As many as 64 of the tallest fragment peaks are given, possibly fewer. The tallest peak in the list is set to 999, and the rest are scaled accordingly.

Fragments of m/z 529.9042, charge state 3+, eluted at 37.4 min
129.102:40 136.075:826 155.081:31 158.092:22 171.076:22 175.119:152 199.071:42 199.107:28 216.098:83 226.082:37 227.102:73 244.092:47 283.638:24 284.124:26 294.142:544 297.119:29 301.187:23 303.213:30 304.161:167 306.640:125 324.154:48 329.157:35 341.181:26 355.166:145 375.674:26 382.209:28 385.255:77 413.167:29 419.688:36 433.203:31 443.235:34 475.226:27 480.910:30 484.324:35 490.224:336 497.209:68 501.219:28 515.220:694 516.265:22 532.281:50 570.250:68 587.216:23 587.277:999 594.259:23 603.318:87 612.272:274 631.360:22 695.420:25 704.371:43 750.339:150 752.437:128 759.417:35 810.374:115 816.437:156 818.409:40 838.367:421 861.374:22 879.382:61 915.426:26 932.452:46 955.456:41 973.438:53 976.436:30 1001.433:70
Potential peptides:
- ADRGDPPEYPGEER	99%
Formula: C66H98N20O26
Calculated mass: 1586.6961 Da
Matched intensity: 81%
Backbone bonds with an ion: 9 of 13
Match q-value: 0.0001
Fragment assignments:
129.102 40 ?
136.075 826 immonium Y
155.081 31 internal-PG
158.092 22 y1-NH3
171.076 22 ?
175.119 152 y1
199.071 42 ?
199.107 28 internal-PE-CO
216.098 83 ?
226.082 37 ?
227.102 73 internal-PE
244.092 47 ?
283.638 24 ?
284.124 26 internal-PGE
294.142 544 y5²⁺
297.119 29 ?
301.187 23 ?
303.213 30 ?
304.161 167 y2
306.640 125 b6²⁺
324.154 48 internal-PPE
329.157 35 internal-DRG
341.181 26 ?
355.166 145 b7²⁺
375.674 26 y6²⁺
382.209 28 ?
385.255 77 ?
413.167 29 internal-PGEE
419.688 36 b8²⁺
433.203 31 y3
443.235 34 ?
475.226 27 ?
480.910 30 ?
484.324 35 ?
490.224 336 y4
497.209 68 b5-H2O
501.219 28 b9²⁺
515.220 694 b5
516.265 22 ?
532.281 50 ?
570.250 68 y5-NH3
587.216 23 ?
587.277 999 y5
594.259 23 b6-H2O
603.318 87 ?
612.272 274 b6
631.360 22 ?
695.420 25 ?
704.371 43 ?
750.339 150 y6
752.437 128 ?
759.417 35 ?
810.374 115 a8
816.437 156 ?
818.409 40 ?
838.367 421 b8
861.374 22 y7-H2O
879.382 61 y7
915.426 26 ?
932.452 46 ?
955.456 41 ?
973.438 53 a9
976.436 30 y8
1001.433 70 b9

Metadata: Sample organism: Marchantia polymorpha. The protease here was trypsin. The instrument in this experiment was Orbitrap Exploris 480; ions were fragmented by HCD.